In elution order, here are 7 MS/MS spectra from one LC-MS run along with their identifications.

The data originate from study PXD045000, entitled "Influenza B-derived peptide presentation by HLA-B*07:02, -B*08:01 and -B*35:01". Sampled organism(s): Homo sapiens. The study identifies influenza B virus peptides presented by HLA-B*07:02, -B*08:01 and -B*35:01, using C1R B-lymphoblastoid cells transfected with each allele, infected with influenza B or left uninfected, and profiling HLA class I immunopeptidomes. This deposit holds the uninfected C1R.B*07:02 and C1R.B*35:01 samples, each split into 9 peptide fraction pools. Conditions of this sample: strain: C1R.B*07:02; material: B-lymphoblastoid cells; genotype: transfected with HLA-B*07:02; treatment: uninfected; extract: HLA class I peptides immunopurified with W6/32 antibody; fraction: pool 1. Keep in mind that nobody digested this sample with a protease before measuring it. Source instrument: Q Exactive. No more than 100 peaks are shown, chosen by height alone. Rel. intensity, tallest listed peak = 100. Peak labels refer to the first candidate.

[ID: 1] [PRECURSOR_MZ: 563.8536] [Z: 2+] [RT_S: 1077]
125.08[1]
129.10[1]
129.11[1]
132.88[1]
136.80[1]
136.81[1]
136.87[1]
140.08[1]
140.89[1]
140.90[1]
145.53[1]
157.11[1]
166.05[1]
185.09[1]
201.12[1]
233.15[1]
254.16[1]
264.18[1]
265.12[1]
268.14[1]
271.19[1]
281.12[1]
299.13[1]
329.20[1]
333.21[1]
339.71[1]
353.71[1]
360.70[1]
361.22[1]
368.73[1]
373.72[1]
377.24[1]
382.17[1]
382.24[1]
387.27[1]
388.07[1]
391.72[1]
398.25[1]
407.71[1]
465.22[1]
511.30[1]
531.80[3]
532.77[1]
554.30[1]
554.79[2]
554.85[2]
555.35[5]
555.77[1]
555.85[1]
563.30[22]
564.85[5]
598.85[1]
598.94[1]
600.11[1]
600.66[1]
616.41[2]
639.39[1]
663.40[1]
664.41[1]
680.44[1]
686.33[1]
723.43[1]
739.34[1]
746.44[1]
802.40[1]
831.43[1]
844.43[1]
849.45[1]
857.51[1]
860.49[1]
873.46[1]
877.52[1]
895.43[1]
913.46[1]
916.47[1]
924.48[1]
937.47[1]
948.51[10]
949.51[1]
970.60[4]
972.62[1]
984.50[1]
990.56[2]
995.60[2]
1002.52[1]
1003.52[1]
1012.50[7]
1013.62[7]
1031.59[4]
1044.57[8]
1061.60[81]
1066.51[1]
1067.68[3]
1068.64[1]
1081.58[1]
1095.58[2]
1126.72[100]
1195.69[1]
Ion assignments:
* 233.15 = y2+
* 616.41 = y5+
* 970.60 = y8+
* 254.16 = b2+
* 511.30 = b4+
* 639.39 = b5+
* 398.25 = b6++
* 995.60 = b8+
* 877.52 = b7-NH3+
* 129.11 = a1+
* 554.85 = prec-H2O++
* 555.35 = prec-NH3++
Plausible peptides: {"RPKEKRVTL": 0.90}
Intensity explained: 6%; Organism: Homo sapiens; Stretches of unproven order: K3-E4

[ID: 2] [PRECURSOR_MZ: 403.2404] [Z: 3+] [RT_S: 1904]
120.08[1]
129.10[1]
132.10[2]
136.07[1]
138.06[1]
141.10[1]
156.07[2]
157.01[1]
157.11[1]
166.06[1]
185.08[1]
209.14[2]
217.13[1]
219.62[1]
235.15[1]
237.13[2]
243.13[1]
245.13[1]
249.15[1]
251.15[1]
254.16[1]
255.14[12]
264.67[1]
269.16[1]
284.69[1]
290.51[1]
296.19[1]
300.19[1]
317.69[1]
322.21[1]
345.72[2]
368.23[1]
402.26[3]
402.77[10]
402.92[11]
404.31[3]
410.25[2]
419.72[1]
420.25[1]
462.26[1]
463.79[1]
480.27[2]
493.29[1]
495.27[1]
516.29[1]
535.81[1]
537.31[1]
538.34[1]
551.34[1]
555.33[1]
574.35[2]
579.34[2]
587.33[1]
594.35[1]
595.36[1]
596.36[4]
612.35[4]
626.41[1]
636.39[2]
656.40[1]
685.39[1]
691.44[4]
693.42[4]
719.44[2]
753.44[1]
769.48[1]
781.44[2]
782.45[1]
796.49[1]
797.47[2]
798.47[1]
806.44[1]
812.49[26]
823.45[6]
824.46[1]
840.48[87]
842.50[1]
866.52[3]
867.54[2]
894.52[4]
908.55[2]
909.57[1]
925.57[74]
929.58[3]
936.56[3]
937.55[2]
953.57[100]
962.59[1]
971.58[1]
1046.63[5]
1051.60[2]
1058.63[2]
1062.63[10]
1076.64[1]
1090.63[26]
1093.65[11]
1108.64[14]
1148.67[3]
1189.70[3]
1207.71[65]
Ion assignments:
* 255.14 = y2+
* 368.23 = y3+
* 612.35 = y5+
* 1051.60 = y9+
* 249.15 = b4++
* 596.36 = b5+
* 693.42 = b6+
* 840.48 = b7+
* 953.57 = b8+
* 1090.63 = b9+
* 237.13 = b2-NH3+
* 480.27 = b4-NH3+
* 579.34 = b5-NH3+
* 823.45 = b7-NH3+
* 537.31 = b9-NH3++
* 812.49 = a7+
* 925.57 = a8+
* 1062.63 = a9+
* 1207.71 = prec+
* 251.15 = internal IH
* 495.27 = internal PFIH
* 824.46 = b7-NH3+ isotope
Plausible peptides: {"RPRSVPFIHV": 0.99}
Intensity explained: 76%; Organism: Homo sapiens; Stretches of unproven order: P2-S4

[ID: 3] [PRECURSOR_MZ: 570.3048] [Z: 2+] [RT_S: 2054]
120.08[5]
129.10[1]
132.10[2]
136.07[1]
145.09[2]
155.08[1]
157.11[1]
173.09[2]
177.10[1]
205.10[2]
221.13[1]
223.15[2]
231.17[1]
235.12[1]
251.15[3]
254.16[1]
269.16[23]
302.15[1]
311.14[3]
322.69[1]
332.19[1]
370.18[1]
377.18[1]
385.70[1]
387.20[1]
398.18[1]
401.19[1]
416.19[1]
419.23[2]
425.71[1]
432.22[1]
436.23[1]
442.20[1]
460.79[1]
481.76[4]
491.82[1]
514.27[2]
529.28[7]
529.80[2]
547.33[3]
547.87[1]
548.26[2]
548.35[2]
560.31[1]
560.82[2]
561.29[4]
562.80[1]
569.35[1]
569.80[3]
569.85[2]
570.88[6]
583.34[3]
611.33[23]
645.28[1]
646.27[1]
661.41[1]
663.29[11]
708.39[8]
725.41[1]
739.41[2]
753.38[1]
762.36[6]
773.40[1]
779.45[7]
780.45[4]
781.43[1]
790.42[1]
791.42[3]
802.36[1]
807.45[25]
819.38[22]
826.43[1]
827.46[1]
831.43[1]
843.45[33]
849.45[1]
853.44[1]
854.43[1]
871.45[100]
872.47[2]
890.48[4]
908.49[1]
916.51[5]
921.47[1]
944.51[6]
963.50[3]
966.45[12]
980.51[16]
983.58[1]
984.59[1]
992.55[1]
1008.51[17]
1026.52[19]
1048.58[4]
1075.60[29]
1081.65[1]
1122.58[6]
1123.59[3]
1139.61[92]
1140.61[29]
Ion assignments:
* 132.10 = y1+
* 269.16 = y2+
* 432.22 = y3+
* 529.28 = y4+
* 739.41 = y6+
* 401.19 = b3+
* 611.33 = b5+
* 708.39 = b6+
* 871.45 = b7+
* 436.23 = b7++
* 1008.51 = b8+
* 251.15 = y2-H2O+
* 547.33 = b5-CH4SO+
* 807.45 = b7-CH4SO+
* 853.44 = b7-H2O+
* 854.43 = b7-NH3+
* 944.51 = b8-CH4SO+
* 583.34 = a5+
* 843.45 = a7+
* 980.51 = a8+
* 561.29 = prec-H2O++
* 1139.61 = prec+
* 136.07 = imm(Y)
* 1140.61 = prec+ isotope
Plausible peptides: {"M(ox)PRPLPYHL": 0.99}
Intensity explained: 65%; Organism: Homo sapiens; Stretches of unproven order: M1-R3, P4-L5

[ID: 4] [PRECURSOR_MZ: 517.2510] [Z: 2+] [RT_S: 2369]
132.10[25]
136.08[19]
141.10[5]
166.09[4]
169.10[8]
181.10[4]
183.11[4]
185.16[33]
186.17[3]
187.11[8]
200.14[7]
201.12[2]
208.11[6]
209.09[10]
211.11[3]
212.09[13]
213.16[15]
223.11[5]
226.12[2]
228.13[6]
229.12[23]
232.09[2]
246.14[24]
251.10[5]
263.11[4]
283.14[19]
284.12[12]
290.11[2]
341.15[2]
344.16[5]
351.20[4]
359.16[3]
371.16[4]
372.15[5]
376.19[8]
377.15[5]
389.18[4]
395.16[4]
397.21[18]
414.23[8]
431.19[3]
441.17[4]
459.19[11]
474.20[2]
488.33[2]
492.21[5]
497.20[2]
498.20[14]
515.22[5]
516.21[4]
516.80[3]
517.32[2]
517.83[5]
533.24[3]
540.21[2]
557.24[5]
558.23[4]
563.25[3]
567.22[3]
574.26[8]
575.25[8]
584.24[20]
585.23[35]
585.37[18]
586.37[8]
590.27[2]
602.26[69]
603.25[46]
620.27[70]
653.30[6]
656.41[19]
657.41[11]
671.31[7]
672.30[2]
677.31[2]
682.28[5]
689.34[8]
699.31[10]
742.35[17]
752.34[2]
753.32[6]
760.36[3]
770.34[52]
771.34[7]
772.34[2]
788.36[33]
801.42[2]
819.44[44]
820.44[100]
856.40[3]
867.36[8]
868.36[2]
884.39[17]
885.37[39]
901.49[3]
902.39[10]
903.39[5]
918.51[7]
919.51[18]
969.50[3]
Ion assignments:
* 132.10 = y1+
* 246.14 = y2+
* 414.23 = y4+
* 226.12 = b2+
* 389.18 = b3+
* 533.24 = b5+
* 620.27 = b6+
* 788.36 = b8+
* 228.13 = y2-H2O+
* 229.12 = y2-NH3+
* 397.21 = y4-NH3+
* 208.11 = b2-H2O+
* 209.09 = b2-NH3+
* 372.15 = b3-NH3+
* 459.19 = b4-NH3+
* 602.26 = b6-H2O+
* 699.31 = b7-H2O+
* 770.34 = b8-H2O+
* 884.39 = b9-H2O+
* 885.37 = b9-NH3+
* 760.36 = a8+
* 141.10 = internal PA-CO
* 169.10 = internal PA
* 223.11 = internal YS-CO
* 232.09 = internal SGS
* 251.10 = internal YS
* 283.14 = internal PAN
* 395.16 = internal YSGS
* 492.21 = internal PYSGS
* 136.08 = imm(Y)
Plausible peptides: {"QPYSGSPANL": 0.99}
Intensity explained: 44%; Organism: Homo sapiens; Stretches of unproven order: Q1-P2, S4-G5, P7-A8

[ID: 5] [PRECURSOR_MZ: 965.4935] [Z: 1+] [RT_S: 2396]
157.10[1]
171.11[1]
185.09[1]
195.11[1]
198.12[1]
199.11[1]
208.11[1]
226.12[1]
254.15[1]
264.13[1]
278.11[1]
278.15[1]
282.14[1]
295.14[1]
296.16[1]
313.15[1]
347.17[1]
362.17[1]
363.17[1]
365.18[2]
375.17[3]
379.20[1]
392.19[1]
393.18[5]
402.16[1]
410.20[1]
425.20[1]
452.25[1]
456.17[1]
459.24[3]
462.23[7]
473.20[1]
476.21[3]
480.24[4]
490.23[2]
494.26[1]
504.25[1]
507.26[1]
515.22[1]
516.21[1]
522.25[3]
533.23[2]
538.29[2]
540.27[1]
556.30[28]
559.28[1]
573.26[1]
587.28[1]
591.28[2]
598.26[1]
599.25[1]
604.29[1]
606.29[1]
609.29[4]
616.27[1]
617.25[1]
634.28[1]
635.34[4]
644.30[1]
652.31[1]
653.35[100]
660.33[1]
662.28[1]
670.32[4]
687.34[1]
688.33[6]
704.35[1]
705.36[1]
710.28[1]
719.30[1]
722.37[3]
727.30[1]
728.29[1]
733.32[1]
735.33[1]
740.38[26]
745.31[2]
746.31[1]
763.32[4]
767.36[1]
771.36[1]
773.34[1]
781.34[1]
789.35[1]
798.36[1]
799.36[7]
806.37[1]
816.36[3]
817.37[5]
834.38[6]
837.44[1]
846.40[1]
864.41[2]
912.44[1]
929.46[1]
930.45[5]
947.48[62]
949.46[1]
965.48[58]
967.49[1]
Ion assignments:
* 459.24 = y4+
* 556.30 = y5+
* 653.35 = y6+
* 740.38 = y7+
* 837.44 = y8+
* 226.12 = b2+
* 313.15 = b3+
* 410.20 = b4+
* 507.26 = b5+
* 538.29 = y5-H2O+
* 635.34 = y6-H2O+
* 722.37 = y7-H2O+
* 392.19 = b4-H2O+
* 393.18 = b4-NH3+
* 490.23 = b5-NH3+
* 587.28 = b6-NH3+
* 687.34 = b7-H2O+
* 688.33 = b7-NH3+
* 817.37 = b8-NH3+
* 198.12 = a2+
* 947.48 = prec-H2O+
* 157.10 = internal PS-CO
* 171.11 = internal PT-CO
* 185.09 = internal PS
* 195.11 = internal PP
* 199.11 = internal PT
* 264.13 = internal PSP-H2O
* 278.15 = internal PPT-H2O
* 282.14 = internal PSP
* 296.16 = internal PPT
* 379.20 = internal PSPP
* 425.20 = internal PPTE
* 522.25 = internal PPPTE
Plausible peptides: {"QPSPPPTEL": 0.99}
Intensity explained: 64%; Organism: Homo sapiens; Stretches of unproven order: P6-L9

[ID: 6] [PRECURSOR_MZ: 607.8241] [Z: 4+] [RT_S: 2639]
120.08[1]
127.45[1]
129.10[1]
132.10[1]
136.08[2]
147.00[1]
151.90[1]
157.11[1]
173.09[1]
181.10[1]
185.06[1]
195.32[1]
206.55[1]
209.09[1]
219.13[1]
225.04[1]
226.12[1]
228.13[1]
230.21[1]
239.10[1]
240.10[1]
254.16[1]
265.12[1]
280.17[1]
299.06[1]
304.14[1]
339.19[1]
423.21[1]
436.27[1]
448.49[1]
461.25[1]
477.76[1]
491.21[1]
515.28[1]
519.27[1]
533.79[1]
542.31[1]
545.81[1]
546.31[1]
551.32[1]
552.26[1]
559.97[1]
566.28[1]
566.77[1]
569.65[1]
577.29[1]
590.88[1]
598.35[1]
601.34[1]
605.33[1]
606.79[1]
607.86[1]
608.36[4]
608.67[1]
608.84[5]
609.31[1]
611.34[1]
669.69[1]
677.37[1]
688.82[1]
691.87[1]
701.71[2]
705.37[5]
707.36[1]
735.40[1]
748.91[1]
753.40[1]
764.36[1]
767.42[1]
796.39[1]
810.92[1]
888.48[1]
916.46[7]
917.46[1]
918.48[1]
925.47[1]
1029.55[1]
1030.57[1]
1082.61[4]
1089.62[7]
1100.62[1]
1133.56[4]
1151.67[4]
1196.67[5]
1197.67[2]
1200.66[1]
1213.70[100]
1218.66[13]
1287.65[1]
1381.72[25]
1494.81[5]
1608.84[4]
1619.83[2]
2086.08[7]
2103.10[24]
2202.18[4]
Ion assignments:
* 173.09 = y2+
* 1089.62 = y9+
* 1218.66 = y10+
* 1381.72 = y11+
* 461.25 = y11+++
* 1494.81 = y12+
* 925.47 = y16++
* 2103.10 = y18+
* 701.71 = y18+++
* 2202.18 = y19+
* 1608.84 = b14+
* 2086.08 = y18-NH3+
* 209.09 = b2-H2O+
* 705.37 = b7-H2O+
* 916.46 = b9-H2O+
* 1029.55 = b10-H2O+
* 228.13 = internal NI
* 254.16 = internal PR
* 609.31 = internal PRSGPN
* 136.08 = imm(Y)
* 917.46 = b9-H2O+ isotope
Plausible peptides: {"EPVPRSGPNIYELRSYQLRPG": 0.90}
Intensity explained: 40%; Organism: Homo sapiens; Stretches of unproven order: E1-P2, P4-R5, S6-N9, L13-R14, S15-R19, P20-G21

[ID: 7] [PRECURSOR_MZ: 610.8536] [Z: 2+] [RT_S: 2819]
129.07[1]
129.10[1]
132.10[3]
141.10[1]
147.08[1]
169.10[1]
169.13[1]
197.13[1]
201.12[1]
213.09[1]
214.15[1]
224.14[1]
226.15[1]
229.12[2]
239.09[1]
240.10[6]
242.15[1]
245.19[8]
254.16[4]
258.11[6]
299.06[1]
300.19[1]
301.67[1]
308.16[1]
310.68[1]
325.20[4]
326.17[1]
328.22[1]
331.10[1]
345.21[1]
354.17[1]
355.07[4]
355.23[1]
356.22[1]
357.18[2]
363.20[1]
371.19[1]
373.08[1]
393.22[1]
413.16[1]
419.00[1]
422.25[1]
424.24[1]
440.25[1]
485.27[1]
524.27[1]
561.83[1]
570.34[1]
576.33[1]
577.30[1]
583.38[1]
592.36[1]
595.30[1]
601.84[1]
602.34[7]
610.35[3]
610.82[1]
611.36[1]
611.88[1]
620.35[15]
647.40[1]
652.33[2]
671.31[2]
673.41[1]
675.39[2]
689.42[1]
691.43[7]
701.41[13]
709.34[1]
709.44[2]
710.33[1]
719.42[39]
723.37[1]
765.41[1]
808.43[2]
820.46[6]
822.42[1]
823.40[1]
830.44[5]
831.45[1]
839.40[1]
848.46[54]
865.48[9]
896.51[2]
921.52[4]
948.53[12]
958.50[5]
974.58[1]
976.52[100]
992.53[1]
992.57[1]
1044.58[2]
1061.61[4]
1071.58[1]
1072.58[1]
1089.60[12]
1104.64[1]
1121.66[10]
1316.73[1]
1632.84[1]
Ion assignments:
* 132.10 = y1+
* 245.19 = y2+
* 896.51 = y8+
* 254.16 = b2+
* 325.20 = b3+
* 422.25 = b4+
* 620.35 = b6+
* 310.68 = b6++
* 719.42 = b7+
* 848.46 = b8+
* 976.52 = b9+
* 1089.60 = b10+
* 355.23 = y3-H2O+
* 356.22 = y3-NH3+
* 301.67 = b6-H2O++
* 701.41 = b7-H2O+
* 830.44 = b8-H2O+
* 958.50 = b9-H2O+
* 592.36 = a6+
* 691.43 = a7+
* 820.46 = a8+
* 948.53 = a9+
* 1061.61 = a10+
* 602.34 = prec-NH3++
* 141.10 = internal PA-CO
* 169.10 = internal PA
* 201.12 = internal TV
* 214.15 = internal QI-CO
* 229.12 = internal VE
* 240.10 = internal EQ-H2O
* 242.15 = internal QI
* 258.11 = internal EQ
* 357.18 = internal VEQ
* 363.20 = internal PAPP
* 371.19 = internal EQI
* 524.27 = internal PPTVE
* 652.33 = internal PPTVEQ
* 831.45 = b8-H2O+ isotope
Plausible peptides: {"RPAPPTVEQIL": 0.99}
Intensity explained: 81%; Organism: Homo sapiens; Stretches of unproven order: R1-P2, P5-T6